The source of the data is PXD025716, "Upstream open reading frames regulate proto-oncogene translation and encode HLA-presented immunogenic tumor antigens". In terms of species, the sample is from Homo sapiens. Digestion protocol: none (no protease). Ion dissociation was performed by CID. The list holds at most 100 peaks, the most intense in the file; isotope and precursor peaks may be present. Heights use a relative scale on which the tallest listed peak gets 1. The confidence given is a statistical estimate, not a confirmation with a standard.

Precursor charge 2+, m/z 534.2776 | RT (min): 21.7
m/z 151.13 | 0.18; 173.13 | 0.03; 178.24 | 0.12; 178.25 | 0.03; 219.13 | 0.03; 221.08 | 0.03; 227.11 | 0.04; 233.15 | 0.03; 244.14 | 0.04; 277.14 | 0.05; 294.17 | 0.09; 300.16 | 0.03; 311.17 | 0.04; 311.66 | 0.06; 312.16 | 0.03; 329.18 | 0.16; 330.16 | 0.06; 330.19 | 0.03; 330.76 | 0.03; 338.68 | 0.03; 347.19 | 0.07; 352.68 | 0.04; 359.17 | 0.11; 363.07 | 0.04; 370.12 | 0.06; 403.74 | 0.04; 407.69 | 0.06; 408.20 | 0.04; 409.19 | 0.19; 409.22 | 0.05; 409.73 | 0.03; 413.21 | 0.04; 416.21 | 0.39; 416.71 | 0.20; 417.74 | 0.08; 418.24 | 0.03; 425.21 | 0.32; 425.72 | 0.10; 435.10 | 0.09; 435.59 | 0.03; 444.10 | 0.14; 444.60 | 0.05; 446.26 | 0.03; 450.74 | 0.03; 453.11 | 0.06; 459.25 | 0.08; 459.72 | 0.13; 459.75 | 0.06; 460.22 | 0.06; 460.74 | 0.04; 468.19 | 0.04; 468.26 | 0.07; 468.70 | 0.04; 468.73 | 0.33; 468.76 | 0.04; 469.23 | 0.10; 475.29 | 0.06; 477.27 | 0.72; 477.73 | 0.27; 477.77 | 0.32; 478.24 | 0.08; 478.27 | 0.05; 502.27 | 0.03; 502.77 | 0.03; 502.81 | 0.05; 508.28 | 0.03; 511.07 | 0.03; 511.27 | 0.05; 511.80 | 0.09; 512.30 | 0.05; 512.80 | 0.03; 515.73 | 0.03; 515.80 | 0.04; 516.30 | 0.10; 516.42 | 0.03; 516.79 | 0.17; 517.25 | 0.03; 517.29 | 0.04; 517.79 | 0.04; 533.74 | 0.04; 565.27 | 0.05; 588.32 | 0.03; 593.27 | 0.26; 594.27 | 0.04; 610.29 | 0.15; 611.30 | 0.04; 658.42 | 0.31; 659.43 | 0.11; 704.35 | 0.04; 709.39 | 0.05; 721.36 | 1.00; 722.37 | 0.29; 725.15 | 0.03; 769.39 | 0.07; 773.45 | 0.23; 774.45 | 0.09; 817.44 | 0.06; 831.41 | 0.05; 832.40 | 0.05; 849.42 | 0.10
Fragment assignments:
219.13,y2
227.11,b2-NH3
244.14,b2
329.18,y3-H2O
330.16,y3-NH3
330.19,y3-H2O isotope
347.19,y3
359.17,b3
416.21,b7-H2O^2+
416.71,b7-H2O^2+ isotope
425.21,b7^2+
425.72,b7^2+ isotope
459.72,b8-H2O^2+
460.22,b8-H2O^2+ isotope
468.73,b8^2+
469.23,b8^2+ isotope
475.29,y4
565.27,a5
593.27,b5
594.27,b5 isotope
709.39,y6
721.36,b6
722.37,b6 isotope
831.41,b7-H2O
849.42,b7
Sequence: SRDSFKQSL
Confidence in the match: very strong, 99%
Competing matches: none found
Error: -0.1 ppm
Explained intensity: 41%
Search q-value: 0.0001
Source protein: Lysine-specific demethylase 3B (KDM3B, Q7LBC6)
Position in protein: 553-561
Organism: Homo sapiens
Order not fixed by the main ion series: S1-R2, S4-F5